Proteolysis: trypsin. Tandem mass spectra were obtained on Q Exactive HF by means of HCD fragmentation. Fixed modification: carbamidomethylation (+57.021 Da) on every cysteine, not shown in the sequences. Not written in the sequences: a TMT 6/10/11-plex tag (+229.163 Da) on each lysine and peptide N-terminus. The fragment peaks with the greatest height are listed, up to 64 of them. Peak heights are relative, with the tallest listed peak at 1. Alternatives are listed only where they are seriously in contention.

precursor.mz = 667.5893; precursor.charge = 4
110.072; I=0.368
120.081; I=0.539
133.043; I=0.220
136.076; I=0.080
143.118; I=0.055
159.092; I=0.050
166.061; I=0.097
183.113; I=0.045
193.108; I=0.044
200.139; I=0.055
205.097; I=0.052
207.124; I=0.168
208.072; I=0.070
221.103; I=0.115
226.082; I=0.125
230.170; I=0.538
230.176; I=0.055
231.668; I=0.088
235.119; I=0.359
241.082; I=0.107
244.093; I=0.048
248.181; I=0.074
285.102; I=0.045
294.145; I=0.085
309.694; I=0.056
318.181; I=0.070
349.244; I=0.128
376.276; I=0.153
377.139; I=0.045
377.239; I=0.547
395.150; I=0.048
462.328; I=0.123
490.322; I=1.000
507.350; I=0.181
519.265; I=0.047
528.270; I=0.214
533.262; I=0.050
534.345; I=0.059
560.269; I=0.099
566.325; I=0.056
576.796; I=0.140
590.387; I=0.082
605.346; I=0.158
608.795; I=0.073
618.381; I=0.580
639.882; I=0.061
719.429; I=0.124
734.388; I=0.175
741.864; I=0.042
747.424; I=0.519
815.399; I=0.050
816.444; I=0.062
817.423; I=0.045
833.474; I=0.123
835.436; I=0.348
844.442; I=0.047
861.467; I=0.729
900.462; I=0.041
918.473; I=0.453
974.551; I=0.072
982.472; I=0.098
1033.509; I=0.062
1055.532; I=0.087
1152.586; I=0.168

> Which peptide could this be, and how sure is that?
1. FIQENIFGICPHM(+15.99)TEDNK, confident

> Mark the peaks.
m/z 110.07: immonium H
m/z 120.08: immonium F
m/z 133.04: immonium C(cam)
m/z 205.10: int. FG
m/z 207.12: int. PH-CO
m/z 226.08: int. EN-H2O
m/z 230.17: cleaved tag
m/z 235.12: int. PH
m/z 244.09: int. EN
m/z 285.10: int. HM(+15.99)
m/z 318.18: int. IFG
m/z 349.24: a1
m/z 376.28: y1
m/z 377.24: b1
m/z 395.15: int. CPH
m/z 462.33: a2
m/z 490.32: b2
m/z 528.27: y7-CH4SO++
m/z 560.27: y7++
m/z 576.80: y8-CH4SO++
m/z 590.39: a3
m/z 605.35: y3
m/z 608.80: y8++
m/z 618.38: b3
m/z 719.43: a4
m/z 734.39: y4
m/z 747.42: b4
m/z 817.42: y5-H2O
m/z 833.47: a5
m/z 835.44: y5
m/z 844.44: b5-NH3
m/z 861.47: b5
m/z 918.47: y6-CH4SO
m/z 974.55: b6
m/z 982.47: y6
m/z 1055.53: y7-CH4SO
m/z 1152.59: y8-CH4SO